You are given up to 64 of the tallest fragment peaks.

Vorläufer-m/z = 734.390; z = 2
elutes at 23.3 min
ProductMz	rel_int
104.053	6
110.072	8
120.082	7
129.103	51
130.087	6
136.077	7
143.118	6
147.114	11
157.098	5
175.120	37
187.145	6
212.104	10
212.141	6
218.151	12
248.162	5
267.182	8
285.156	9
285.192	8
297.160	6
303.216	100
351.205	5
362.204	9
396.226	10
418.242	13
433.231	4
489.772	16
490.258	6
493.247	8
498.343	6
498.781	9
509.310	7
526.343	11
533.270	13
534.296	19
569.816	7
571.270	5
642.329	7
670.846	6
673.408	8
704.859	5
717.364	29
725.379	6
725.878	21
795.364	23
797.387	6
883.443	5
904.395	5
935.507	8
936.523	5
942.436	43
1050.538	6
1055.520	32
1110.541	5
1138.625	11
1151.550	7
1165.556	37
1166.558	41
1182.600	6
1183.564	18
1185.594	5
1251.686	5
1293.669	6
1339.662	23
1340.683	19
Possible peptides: {"KGVQLFFDDDKR": "high, 99%"}
Formula: C66H102N18O20
Calculated mass: 1466.7518 Da
Intensity explained: 65%
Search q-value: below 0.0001
Order not shown by the fragments: G2-V3, F7-D8
Annotated peaks: 303.22: y2+ | 129.10: int GV-CO | 942.44: y7+ | 1166.56: y9-NH3+ | 1165.56: b10+ | 175.12: y1+ | 1055.52: y8+ | 795.36: y6+ | 1339.66: y11+ | 725.88: p-NH3++ | 1183.56: y9+ | 533.27: y4+ | 418.24: y3+ | 526.34: b5+ | 396.23: b4-NH3+ | 285.16: int GVQ | 935.51: b8+ | 673.41: b6+ | 267.18: b3-H2O+ | 285.19: b3+ | 509.31: b5-NH3+ | 120.08: F immonium | 1293.67: b11+ | 498.34: a5+ | 725.38: p-H2O++ | 1050.54: b9+ | 157.10: int GV

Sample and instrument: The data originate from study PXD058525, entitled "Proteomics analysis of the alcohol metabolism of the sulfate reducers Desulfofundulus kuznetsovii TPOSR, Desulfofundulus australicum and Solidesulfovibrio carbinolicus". Recorded for this sample: material: cells; genotype: wild type; treatment: electron donor: methanol; dose: 20 mM; medium: sulfate basal medium with cobalt and vitamin B12; time: mid-exponential phase. Proteolysis was carried out with trypsin. The peptide ions were fragmented by HCD; the mass spectrometer was Orbitrap Exploris 480.